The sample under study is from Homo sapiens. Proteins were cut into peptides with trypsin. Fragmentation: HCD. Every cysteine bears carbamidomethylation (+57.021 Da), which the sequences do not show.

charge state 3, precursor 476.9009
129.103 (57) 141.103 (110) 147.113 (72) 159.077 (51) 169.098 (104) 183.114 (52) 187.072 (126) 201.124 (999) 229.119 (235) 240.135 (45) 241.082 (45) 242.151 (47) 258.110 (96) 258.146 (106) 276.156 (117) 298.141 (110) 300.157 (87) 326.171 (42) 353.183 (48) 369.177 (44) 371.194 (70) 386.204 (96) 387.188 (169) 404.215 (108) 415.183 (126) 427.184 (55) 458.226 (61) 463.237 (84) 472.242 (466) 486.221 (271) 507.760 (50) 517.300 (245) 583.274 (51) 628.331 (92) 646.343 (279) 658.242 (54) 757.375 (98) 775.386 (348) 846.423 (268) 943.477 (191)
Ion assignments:
| m/z | ion |
|---|---|
| 129.103 | y1-18 |
| 141.103 | internal AP-28 |
| 147.113 | y1 |
| 159.077 | internal AD-28 |
| 169.098 | internal AP |
| 187.072 | internal AD |
| 201.124 | a2 |
| 229.119 | b2 |
| 240.135 | internal APA |
| 242.151 | internal LQ |
| 258.110 | internal QE |
| 258.146 | y2-18 |
| 276.156 | y2 |
| 298.141 | internal PAE |
| 300.157 | b3 |
| 353.183 | internal ELQ-18 |
| 369.177 | internal APAE |
| 371.194 | internal ELQ |
| 386.204 | y3-18 |
| 387.188 | y3-17 |
| 404.215 | y3 |
| 415.183 | b4 |
| 427.184 | internal PAEE |
| 458.226 | a5 |
| 463.237 | y8-18^2+ |
| 472.242 | y8^2+ |
| 486.221 | b5 |
| 507.760 | y9^2+ |
| 517.300 | y4 |
| 583.274 | b6 |
| 628.331 | y5-18 |
| 646.343 | y5 |
| 757.375 | y6-18 |
| 775.386 | y6 |
| 846.423 | y7 |
| 943.477 | y8 |
Proposed sequence: DLADAPAEELQEK, 0.99
Modified residues: none
Chemical formula: C60H97N15O25
Calculated monoisotopic mass: 1427.6780 Da
Precursor mass error: +2.0 ppm
Intensity explained: 97%
Cleavages seen: 11 of 12
Protein match: Protein cramped-like (CRAMP1, Q96RY5)
Stretches of unproven order: D1-L2